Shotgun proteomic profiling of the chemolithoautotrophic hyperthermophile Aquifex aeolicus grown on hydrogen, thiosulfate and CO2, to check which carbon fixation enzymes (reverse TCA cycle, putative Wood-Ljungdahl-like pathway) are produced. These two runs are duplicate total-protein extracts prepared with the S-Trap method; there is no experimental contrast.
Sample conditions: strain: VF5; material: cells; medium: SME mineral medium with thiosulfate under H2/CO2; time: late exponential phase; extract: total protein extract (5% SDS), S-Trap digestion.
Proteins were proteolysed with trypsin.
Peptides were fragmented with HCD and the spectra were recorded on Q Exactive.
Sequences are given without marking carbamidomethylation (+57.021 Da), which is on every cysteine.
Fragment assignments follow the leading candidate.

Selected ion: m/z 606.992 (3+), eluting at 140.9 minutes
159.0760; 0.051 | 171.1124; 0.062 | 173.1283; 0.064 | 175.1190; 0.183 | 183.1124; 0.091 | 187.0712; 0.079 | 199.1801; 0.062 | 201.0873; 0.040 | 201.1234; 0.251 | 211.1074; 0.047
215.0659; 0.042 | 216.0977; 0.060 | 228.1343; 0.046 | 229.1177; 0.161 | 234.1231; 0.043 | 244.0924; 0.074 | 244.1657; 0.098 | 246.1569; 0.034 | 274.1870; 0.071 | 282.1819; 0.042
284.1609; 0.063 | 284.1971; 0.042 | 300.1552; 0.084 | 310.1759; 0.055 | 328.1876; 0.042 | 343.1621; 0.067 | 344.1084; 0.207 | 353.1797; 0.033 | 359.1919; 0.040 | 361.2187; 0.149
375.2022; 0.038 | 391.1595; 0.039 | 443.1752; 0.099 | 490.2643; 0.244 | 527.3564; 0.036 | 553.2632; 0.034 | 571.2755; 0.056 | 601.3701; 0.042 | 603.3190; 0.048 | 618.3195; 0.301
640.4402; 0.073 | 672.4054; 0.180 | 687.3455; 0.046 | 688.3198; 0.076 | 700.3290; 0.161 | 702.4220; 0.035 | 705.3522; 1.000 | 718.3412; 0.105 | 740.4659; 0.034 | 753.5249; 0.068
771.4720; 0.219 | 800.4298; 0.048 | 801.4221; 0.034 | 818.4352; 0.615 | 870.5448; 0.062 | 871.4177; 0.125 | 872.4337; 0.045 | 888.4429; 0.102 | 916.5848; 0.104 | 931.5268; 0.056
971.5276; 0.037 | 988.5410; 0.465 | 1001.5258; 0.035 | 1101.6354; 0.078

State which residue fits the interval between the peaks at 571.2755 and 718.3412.
Here the gap is 147.0657, a match for phenylalanine (F) with its residue mass of 147.0684.

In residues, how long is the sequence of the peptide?
16 residues.

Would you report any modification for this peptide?
The answer is no.

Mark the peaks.
175.1190 y1 | 274.1870 y2 | 361.2187 y3 | 490.2643 y4 | 618.3195 y5 | 705.3522 y6 | 353.1797 y6^2 | 818.4352 y7 | 931.5268 y8 | 988.5410 y9 | 1101.6354 y10 | 229.1177 b2 | 328.1876 b3 | 571.2755 b5 | 718.3412 b6 | 888.4429 b8 | 1001.5258 b9 | 687.3455 y6-18 | 688.3198 y6-17 | 800.4298 y7-18 | 211.1074 b2-18 | 310.1759 b3-18 | 553.2632 b5-18 | 700.3290 b6-18 | 871.4177 b8-17 | 201.1234 a2 | 171.1124 int. LG | 216.0977 int. SQ | 244.0924 int. EN | 284.1971 int. LGI | 343.1621 int. VEN | 375.2022 int. NFL | 391.1595 int. ENF

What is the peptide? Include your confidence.
EVVENFLGILSQESVR
P(correct): 0.99
Next best: none found

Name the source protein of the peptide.
DNA polymerase III subunit gamma/tau (dnaX, O67707), residues 235 to 250.

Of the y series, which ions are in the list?
y1, y2, y3, y4, y5, y6, y7, y8, y9 and y10.

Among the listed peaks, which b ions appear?
b2, b3, b5, b6, b8 and b9.